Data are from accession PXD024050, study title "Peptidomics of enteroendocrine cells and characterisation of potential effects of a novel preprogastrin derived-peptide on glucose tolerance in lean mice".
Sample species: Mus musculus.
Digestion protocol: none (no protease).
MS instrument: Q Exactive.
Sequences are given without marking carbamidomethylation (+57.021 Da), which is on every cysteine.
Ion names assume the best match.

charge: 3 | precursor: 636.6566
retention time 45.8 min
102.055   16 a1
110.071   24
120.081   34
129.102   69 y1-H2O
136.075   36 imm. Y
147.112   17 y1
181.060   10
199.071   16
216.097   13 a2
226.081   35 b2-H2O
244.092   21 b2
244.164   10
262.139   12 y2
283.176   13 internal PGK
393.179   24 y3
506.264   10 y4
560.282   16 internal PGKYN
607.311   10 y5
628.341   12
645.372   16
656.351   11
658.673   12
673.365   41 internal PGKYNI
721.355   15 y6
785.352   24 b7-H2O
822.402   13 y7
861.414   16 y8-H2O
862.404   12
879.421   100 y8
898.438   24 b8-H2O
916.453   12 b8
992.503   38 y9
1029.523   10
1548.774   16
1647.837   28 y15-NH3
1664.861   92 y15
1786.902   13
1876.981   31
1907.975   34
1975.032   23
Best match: ENPGKYNILGTNTIMDK 0.99
Mods: none | Matched intensity: 71% | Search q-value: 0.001 | Source protein: Heterogeneous nuclear ribonucleoprotein U (Hnrnpu, Q8VEK3) | Protein's organism: Mus musculus | Measured neutral mass: 1906.948 Da | Order taken from the database: E1-N2, P3-I8